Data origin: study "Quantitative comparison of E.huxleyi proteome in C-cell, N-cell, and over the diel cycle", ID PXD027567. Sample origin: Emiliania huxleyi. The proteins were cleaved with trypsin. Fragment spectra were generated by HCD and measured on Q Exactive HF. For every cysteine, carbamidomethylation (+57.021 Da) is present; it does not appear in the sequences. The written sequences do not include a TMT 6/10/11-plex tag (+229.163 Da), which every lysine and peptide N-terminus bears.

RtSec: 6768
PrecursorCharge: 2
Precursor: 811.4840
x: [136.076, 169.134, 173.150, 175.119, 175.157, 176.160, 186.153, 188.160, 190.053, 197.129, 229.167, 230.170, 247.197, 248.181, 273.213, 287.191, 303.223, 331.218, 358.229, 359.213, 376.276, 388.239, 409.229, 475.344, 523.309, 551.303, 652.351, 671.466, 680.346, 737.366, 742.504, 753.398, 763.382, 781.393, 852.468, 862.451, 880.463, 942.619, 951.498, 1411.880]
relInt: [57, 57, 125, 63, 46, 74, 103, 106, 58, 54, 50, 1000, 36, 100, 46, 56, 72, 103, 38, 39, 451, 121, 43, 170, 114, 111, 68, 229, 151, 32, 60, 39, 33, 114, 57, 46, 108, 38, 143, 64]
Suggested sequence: TGYETVAPVVK
Confidence: 99%
Modified residues: only the fixed ones
Formula: C69[13C]8H126N14[15N]2O21
Precursor error: +2.6 ppm
Intensity explained: 76%
Cleavages seen: 9 of 10
Stretches of unproven order: P8-V9
Ion assignments: 136.076 is immonium Y; 169.134 is int. PV-CO; 197.129 is int. PV; 230.170 is cleaved tag; 303.223 is a1; 331.218 is b1; 376.276 is y1; 388.239 is b2; 475.344 is y2; 523.309 is a3; 551.303 is b3; 652.351 is a4; 671.466 is y4; 680.346 is b4; 742.504 is y5; 753.398 is a5; 763.382 is b5-H2O; 781.393 is b5; 852.468 is a6; 862.451 is b6-H2O; 880.463 is b6; 942.619 is y7; 951.498 is b7